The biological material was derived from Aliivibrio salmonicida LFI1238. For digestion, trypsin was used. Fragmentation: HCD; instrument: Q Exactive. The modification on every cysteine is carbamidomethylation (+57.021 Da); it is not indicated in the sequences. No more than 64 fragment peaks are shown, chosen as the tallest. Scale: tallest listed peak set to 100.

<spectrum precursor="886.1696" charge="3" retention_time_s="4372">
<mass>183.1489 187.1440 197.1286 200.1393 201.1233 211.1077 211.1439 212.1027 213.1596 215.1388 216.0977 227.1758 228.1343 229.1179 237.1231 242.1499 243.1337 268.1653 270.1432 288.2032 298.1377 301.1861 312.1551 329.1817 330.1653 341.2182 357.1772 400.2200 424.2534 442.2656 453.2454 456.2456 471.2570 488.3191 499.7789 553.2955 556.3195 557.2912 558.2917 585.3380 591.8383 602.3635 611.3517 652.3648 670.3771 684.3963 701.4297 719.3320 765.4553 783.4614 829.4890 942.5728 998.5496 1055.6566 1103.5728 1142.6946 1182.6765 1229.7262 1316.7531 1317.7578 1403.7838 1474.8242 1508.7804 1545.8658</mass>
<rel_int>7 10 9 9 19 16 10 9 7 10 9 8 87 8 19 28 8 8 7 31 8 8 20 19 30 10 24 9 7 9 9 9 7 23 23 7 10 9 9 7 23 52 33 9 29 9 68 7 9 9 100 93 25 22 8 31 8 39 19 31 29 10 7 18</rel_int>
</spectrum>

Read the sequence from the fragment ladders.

The uncharged mass of the precursor at m/z 886.1696 (3+) is 2655.487 Da.

In the y series, reading runs from the C-terminus and begins at water plus a proton (19.018):
y2 288.2032: +269.1854 = tentatively L/I + R, order unknown
y4 488.3191: +200.1159 = tentatively L/I + S, or T + V, order unknown
y5 602.3635: +114.0444 = N
y6 701.4297: +99.0662 = V
y7 829.4890: +128.0593 = Q
y8 942.5728: +113.0838 = L/I
y9 1055.6566: +113.0838 = L/I
y10 1142.6946: +87.0380 = S
y11 1229.7262: +87.0316 = S
y12 1316.7531: +87.0269 = S
y13 1403.7838: +87.0307 = S
y14 1474.8242: +71.0404 = A
y15 1545.8658: +71.0416 = A
Remaining mass between the last y ion and MH+: 1110.63 = residues left unassigned

b ions read from the N-terminal end; the starting point is a proton (1.007):
b2 228.1343: +227.1270 = tentatively A + R, or L/I + N, or Q + V, order unknown
b3 341.2182: +113.0839 = L/I
b4 456.2456: +115.0274 = D
b5 557.2912: +101.0456 = T
b6 670.3771: +113.0859 = L/I
b7 783.4614: +113.0843 = L/I
b? 998.5496: +215.0882 = tentatively N + T, or Q + S, order unknown
b? 1182.6765: +184.1269 = tentatively A + L/I, order unknown

Between the cleavages of b 998.5496 and y 1545.8658, by the precursor mass: 113.09 = L/I

From these steps alone: <227.1270>LDTLL<215.0882>LAASSSSLLQVN<200.1159><269.1854>. L stands for leucine or isoleucine, which have the same mass.

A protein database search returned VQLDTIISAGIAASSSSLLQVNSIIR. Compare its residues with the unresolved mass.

VQ accounts for the 227.1270 gap (calc. 227.127).
SAG accounts for the 215.0882 gap (calc. 215.091).
SI accounts for the 200.1159 gap (calc. 200.116).
IR accounts for the 269.1854 gap (calc. 269.185).
Its calculated mass is 2655.481 Da, and the precursor gives 2655.487.

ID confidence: almost certain
Annotation: 288.2032 [y2] | 488.3191 [y4] | 602.3635 [y5] | 701.4297 [y6] | 829.4890 [y7] | 942.5728 [y8] | 1055.6566 [y9] | 1142.6946 [y10] | 1229.7262 [y11] | 1316.7531 [y12] | 1403.7838 [y13] | 1474.8242 [y14] | 1545.8658 [y15] | 228.1343 [b2] | 341.2182 [b3] | 456.2456 [b4] | 557.2912 [b5] | 670.3771 [b6] | 783.4614 [b7] | 998.5496 [b10] | 1182.6765 [b12] | 585.3380 [y5-NH3] | 211.1077 [b2-NH3] | 652.3648 [b6-H2O] | 765.4553 [b7-H2O] | 200.1393 [a2] | 187.1440 [int(TI-CO)] | 197.1286 [int(TI-H2O)] | 201.1233 [int(IS)] | 215.1388 [int(TI)] | 216.0977 [int(SAG)] | 227.1758 [int(II)] | 229.1179 [int(LD)] | 242.1499 [int(QL)] | 312.1551 [int(LDT-H2O)] | 329.1817 [int(ISAG)] | 330.1653 [int(LDT)] | 357.1772 [int(QLD)] | 442.2656 [int(SLLQ)] | 1317.7578 [y12 iso1]